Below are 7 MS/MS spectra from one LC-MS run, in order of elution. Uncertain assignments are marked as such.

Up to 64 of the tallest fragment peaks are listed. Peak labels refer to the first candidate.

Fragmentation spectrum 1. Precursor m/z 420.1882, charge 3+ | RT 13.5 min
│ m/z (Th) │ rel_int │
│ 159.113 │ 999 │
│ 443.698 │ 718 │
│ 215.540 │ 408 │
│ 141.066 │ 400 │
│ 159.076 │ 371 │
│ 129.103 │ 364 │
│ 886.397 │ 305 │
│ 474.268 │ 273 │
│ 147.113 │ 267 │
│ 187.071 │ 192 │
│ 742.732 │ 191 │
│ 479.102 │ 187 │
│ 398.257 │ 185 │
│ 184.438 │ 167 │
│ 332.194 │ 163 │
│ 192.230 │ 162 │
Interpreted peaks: 147.113 [y1], 332.194 [y3], 474.268 [y5], 886.397 [y9], 443.698 [y9²⁺], 187.071 [b2], 129.103 [y1-H2O], 159.076 [a2]
Top candidate: ADSVCDGHAAGQK
P(correct): 90%
Calculated mass: 1257.5408 Da
Stretches of unproven order: A1-D2, S3-V4, C5-H8, G11-Q12

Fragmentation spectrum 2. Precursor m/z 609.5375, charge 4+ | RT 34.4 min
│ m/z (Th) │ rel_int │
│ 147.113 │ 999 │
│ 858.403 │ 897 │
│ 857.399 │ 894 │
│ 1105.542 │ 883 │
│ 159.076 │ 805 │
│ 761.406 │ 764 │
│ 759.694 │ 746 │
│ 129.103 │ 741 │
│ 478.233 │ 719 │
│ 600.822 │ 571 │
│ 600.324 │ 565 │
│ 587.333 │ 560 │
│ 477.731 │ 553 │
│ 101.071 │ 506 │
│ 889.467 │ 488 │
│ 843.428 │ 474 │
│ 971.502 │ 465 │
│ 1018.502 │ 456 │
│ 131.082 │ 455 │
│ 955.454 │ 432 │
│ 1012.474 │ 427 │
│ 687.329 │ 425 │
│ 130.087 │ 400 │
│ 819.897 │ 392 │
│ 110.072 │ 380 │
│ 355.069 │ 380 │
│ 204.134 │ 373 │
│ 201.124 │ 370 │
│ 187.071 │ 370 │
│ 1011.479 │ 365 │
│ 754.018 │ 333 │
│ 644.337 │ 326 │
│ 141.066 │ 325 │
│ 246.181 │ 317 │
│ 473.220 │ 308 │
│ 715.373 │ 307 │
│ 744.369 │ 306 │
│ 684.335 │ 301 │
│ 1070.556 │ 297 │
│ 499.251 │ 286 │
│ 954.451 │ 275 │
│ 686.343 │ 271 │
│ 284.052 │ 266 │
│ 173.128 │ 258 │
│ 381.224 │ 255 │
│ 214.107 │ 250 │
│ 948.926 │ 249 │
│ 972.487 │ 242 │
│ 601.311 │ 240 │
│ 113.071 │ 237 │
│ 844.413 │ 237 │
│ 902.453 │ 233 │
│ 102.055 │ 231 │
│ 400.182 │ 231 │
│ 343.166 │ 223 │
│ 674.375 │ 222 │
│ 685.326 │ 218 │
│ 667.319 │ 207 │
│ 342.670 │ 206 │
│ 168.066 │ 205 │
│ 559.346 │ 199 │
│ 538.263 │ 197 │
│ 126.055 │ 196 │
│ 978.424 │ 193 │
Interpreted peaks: 147.113 [y1], 381.224 [y3], 759.694 [y20³⁺], 159.076 [b2], 129.103 [y1-H2O], 130.087 [y1-NH3], 141.066 [b2-H2O], 131.082 [a2], 102.055 [E immonium], 110.072 [H immonium]
Top candidate: GTCIRFAGSGNEENRNNAYPHK
P(correct): 60%

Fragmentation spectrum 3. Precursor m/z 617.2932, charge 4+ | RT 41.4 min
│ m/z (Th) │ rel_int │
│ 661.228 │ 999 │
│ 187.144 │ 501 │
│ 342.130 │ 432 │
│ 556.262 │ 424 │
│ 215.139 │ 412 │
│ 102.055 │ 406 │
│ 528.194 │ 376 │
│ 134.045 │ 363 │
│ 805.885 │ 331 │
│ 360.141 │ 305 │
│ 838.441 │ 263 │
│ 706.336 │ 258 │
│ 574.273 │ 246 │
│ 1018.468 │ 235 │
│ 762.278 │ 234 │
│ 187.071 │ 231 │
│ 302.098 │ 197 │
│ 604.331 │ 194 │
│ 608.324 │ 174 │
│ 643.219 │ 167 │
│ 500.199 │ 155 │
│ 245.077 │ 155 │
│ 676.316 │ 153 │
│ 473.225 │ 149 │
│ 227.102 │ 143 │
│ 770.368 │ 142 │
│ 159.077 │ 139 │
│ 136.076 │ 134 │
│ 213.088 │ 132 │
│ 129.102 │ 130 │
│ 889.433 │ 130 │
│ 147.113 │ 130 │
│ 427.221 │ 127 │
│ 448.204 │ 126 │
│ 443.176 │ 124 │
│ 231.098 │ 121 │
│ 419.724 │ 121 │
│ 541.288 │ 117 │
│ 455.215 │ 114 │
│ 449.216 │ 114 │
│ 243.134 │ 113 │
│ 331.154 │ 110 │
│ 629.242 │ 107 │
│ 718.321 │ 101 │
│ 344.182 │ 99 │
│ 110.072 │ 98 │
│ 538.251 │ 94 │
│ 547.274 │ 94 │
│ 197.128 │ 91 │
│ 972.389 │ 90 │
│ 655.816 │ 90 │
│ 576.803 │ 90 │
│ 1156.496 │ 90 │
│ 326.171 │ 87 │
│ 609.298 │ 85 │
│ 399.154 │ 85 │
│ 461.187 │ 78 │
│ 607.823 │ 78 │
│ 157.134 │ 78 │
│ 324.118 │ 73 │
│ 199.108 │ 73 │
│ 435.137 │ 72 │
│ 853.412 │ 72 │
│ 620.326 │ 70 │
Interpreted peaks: 147.113 [y1], 604.331 [y6], 838.441 [y8], 419.724 [y8²⁺], 541.288 [y11²⁺], 576.803 [y12²⁺], 620.326 [y13²⁺], 1156.496 [b11], 129.102 [y1-H2O], 157.134 [a2], 102.055 [E immonium], 110.072 [H immonium]
Top candidate: IATIHECDSGEASAAATPHPATTSK
P(correct): 85%
Competing matches: ITAIHECDSGEASAAATPHPATTSK, probability 5%
Calculated mass: 2465.1493 Da
Stretches of unproven order: I1-E11, A15-T17, P18-H19, P20-S24

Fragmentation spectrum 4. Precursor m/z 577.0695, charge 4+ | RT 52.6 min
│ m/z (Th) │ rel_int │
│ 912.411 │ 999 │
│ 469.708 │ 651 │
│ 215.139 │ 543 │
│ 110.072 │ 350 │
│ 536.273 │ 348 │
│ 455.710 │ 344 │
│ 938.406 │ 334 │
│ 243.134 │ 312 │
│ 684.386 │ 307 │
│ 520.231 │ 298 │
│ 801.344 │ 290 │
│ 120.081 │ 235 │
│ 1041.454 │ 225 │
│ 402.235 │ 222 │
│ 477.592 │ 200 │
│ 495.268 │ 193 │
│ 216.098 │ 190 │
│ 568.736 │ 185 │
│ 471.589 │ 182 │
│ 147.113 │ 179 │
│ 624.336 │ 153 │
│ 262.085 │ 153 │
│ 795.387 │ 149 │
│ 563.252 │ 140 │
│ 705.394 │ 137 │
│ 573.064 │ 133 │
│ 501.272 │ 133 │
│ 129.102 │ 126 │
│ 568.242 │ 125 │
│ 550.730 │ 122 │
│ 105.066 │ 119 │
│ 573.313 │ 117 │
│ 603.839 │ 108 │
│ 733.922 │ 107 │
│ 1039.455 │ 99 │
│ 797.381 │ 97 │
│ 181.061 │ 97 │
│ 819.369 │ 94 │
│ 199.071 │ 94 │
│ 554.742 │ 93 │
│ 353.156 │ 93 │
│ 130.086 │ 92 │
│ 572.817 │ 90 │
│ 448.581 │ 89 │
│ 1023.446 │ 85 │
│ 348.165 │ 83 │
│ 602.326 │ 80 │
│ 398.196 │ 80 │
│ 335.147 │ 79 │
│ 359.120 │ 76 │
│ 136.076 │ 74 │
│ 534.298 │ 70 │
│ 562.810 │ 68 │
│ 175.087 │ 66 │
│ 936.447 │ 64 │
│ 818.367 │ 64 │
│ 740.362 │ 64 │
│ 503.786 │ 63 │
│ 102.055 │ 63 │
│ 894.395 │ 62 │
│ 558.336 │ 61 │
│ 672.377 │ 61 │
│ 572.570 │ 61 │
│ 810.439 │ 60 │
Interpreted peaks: 147.113 [y1], 402.235 [y4], 705.394 [y7], 503.786 [b9²⁺], 603.839 [b11²⁺], 448.581 [b12³⁺], 477.592 [b13³⁺], 501.272 [b14³⁺], 534.298 [b15³⁺], 602.326 [b17³⁺], 129.102 [y1-H2O], 130.086 [y1-NH3], 495.268 [b9-NH3²⁺], 572.570 [precursor-H2O⁴⁺], 572.817 [precursor-NH3⁴⁺], 110.072 [H immonium], 120.081 [F immonium], 573.064 [precursor-NH3⁴⁺ M+1], 573.313 [precursor-NH3⁴⁺ M+2]
Top candidate: AGHRRILSDVTHSAVFGVPASK
P(correct): 90%
Calculated mass: 2304.2451 Da
Stretches of unproven order: A1-D9, V10-T11, F16-G17, P19-S21

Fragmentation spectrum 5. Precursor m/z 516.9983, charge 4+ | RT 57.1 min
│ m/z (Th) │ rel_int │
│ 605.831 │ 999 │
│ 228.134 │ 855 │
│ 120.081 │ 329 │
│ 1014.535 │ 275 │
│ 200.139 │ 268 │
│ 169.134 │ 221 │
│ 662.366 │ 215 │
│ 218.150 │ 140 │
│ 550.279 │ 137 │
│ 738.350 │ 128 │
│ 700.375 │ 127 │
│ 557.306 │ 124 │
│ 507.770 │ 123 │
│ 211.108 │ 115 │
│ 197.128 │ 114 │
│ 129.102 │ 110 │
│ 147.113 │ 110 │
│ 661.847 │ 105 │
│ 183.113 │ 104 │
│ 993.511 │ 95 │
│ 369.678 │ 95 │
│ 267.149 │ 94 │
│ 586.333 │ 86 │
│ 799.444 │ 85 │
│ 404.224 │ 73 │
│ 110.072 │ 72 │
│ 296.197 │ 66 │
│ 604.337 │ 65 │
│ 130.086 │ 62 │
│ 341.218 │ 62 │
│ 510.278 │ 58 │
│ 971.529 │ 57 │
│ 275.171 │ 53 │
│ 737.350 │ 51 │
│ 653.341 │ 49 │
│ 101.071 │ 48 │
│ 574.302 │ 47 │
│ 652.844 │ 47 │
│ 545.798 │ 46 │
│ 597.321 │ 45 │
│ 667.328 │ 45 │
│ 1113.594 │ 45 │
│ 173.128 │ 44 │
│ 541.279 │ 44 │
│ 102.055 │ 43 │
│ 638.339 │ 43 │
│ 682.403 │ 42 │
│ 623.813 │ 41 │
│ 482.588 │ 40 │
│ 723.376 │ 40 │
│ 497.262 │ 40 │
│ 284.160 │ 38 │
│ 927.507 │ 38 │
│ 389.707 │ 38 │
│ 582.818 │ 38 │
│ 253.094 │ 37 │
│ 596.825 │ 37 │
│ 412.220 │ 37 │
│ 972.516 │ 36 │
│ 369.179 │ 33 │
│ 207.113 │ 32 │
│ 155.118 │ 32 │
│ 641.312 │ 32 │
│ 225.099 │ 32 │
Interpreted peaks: 147.113 [y1], 682.403 [y5], 550.279 [y10²⁺], 623.813 [y11²⁺], 667.328 [y12²⁺], 129.102 [y1-H2O], 130.086 [y1-NH3], 541.279 [y10-H2O²⁺], 183.113 [b2-H2O], 296.197 [b3-H2O], 173.128 [a2], 102.055 [E immonium], 110.072 [H immonium], 120.081 [F immonium]
Top candidate: LSLCGEESFGTGSDHIREK
P(correct): 90%
Calculated mass: 2063.9582 Da
Stretches of unproven order: L1-E7, G10-D14, H15-E18
Looks chimeric with: LNIPVSQVNPRDAK, charge 3, m/z 517.63; its peaks: 218.150 [y2], 228.134 [b2], 341.218 [b3], 586.333 [y5], 700.375 [y6], 799.444 [y7], 927.507 [y8], 1014.535 [y9]

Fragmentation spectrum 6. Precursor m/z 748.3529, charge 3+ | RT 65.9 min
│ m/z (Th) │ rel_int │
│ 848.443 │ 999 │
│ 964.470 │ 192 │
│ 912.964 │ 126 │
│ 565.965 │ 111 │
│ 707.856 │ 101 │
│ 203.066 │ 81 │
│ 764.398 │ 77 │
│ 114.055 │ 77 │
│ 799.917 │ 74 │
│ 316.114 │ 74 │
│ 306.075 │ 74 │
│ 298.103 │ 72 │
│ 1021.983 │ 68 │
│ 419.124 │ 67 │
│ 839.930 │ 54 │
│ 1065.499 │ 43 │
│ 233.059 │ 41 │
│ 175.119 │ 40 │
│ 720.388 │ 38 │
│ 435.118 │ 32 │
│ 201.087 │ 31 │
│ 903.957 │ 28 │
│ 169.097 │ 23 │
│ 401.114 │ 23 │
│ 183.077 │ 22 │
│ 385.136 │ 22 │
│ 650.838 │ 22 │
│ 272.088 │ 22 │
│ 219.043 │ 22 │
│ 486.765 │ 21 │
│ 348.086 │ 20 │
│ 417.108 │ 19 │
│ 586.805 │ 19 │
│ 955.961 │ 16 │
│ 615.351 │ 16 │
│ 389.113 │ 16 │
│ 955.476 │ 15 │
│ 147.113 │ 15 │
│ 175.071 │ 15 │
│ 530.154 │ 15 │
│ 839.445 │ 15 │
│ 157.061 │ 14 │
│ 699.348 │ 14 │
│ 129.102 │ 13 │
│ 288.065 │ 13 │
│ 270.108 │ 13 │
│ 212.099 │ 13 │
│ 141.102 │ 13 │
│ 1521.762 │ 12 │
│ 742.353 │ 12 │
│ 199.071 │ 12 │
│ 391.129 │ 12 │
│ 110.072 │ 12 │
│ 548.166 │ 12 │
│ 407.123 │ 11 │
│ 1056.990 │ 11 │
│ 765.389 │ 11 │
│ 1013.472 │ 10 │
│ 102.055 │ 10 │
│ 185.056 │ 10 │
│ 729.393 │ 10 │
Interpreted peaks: 175.119 [y1], 615.351 [y5], 729.393 [y6], 486.765 [y8²⁺], 586.805 [y10²⁺], 650.838 [y11²⁺], 707.856 [y12²⁺], 764.398 [y13²⁺], 799.917 [y14²⁺], 848.443 [y15²⁺], 912.964 [y16²⁺], 964.470 [y17²⁺], 1021.983 [y18²⁺], 1065.499 [y19²⁺], 114.055 [b1], 201.087 [b2], 316.114 [b3], 419.124 [b4], 548.166 [b5], 699.348 [y12-NH3²⁺], 839.445 [y15-H2O²⁺], 839.930 [y15-NH3²⁺], 903.957 [y16-H2O²⁺], 955.961 [y17-NH3²⁺], 1013.472 [y18-NH3²⁺], 1056.990 [y19-NH3²⁺], 183.077 [b2-H2O], 298.103 [b3-H2O], 401.114 [b4-H2O], 530.154 [b5-H2O], 391.129 [a4], 742.353 [precursor-H2O³⁺], 141.102 [int(PA-CO)], 169.097 [int(PA)], 175.071 [int(SD-CO)], 185.056 [int(SD-H2O)], 203.066 [int(SD)], 219.043 [int(DC)], 233.059 [int(CE)], 288.065 [int(SDC-H2O)], 306.075 [int(SDC)], 348.086 [int(DCE)], 435.118 [int(SDCE)], 102.055 [E immonium]
Top candidate: (ac)-ASDCEPALNQAESRNPTLER
P(correct): 99%
Calculated mass: 2242.0284 Da
Stretches of unproven order: A11-E12, S13-R14, P16-E19

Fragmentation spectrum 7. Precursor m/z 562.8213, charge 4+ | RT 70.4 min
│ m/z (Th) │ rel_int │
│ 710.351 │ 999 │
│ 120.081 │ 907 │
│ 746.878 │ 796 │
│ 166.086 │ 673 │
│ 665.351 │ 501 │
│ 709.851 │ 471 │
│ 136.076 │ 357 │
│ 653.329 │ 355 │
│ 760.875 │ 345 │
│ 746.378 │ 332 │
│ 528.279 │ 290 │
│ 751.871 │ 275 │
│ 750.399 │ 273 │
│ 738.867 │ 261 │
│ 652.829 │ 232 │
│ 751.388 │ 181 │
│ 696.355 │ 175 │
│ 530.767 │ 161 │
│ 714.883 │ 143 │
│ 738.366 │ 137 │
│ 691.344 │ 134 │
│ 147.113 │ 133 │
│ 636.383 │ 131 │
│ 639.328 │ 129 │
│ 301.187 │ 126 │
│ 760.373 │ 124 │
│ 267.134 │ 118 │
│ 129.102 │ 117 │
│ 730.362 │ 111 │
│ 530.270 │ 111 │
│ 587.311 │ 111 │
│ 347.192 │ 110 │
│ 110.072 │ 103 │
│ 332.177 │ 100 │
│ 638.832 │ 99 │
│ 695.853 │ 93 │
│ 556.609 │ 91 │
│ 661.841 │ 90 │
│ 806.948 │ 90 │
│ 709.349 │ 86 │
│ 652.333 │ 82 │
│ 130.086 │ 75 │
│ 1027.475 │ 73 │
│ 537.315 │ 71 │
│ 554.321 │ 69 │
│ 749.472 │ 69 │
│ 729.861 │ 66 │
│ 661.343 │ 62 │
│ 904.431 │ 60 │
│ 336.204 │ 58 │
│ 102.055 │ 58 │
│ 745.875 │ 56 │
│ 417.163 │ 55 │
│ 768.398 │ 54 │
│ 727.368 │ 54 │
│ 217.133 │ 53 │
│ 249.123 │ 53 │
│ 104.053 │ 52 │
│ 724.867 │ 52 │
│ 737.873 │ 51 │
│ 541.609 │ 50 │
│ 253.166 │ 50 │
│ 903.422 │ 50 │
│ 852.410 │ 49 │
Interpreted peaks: 147.113 [y1], 301.187 [y3], 537.315 [y5], 636.383 [y6], 749.472 [y7], 665.351 [b12²⁺], 714.883 [b13²⁺], 750.399 [b14²⁺], 806.948 [b15²⁺], 129.102 [y1-H2O], 130.086 [y1-NH3], 120.081 [b2-NH3²⁺], 336.204 [int(VVH)], 110.072 [H immonium], 136.076 [Y immonium]
Top candidate: VRGVDRTPYLGDVAIVVHPGK
P(correct): 90%
Calculated mass: 2247.2488 Da
Stretches of unproven order: V1-D12, V17-H18, P19-G20

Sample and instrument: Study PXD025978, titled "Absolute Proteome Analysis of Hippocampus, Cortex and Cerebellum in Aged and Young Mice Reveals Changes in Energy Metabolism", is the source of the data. The sample originates from Mus musculus. Label-free total protein approach proteomics comparing young (1 month) and aged (22 month) mouse brains. Hippocampus, frontal cortex and cerebellum from five animals per age group were analysed to assess age-related changes in energy metabolism and neurotransmission proteins. Conditions of this sample: strain: C57BL/10J; extract: SDS lysate, MED FASP LysC and trypsin digest. Proteolysis: trypsin. The fragmentation method was HCD, and the measurements were made on Q Exactive HF.